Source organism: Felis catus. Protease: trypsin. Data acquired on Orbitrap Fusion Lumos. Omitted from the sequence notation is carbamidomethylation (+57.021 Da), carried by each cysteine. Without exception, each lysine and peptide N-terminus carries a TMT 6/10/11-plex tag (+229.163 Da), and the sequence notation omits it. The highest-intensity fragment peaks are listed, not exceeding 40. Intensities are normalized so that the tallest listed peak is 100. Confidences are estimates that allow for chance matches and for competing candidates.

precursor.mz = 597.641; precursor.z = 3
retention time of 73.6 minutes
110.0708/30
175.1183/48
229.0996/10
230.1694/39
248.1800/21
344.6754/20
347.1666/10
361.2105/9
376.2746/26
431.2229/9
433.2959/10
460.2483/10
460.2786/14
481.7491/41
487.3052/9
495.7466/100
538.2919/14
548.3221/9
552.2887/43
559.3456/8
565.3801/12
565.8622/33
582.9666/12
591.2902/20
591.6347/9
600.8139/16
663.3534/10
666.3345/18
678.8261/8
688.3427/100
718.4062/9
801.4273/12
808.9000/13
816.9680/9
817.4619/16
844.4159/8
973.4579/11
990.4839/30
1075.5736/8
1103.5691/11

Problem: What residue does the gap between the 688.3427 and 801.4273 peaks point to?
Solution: The peaks are 113.0846 apart, matching leucine or isoleucine (L/I) with residue mass 113.0841.

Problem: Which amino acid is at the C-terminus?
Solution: Arginine (R).

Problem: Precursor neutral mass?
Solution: The expression (m/z − 1.00728) × 3 evaluates to 1789.901 Da.

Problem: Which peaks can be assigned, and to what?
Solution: {"175.1183": "y1 +R", "347.1666": "y3 +GD", "460.2483": "y4 +I", "591.2902": "y5 +M", "688.3427": "y6 +P", "344.6754": "y6^2", "801.4273": "y7 +L", "431.2229": "b6^2", "990.4839": "b7 +E", "495.7466": "b7^2", "1103.5691": "b8 +L", "552.2887": "b8^2", "600.8139": "b9^2 +P", "666.3345": "b10^2 +M", "808.9000": "b13^2 +IGD", "844.4159": "b6-NH3", "973.4579": "b7-NH3", "1075.5736": "a8", "591.6347": "precursor-H2O^3", "229.0996": "PM internal", "230.1694": "intact tag"}

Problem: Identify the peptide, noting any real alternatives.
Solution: REGMGTELPMIGDR [firm]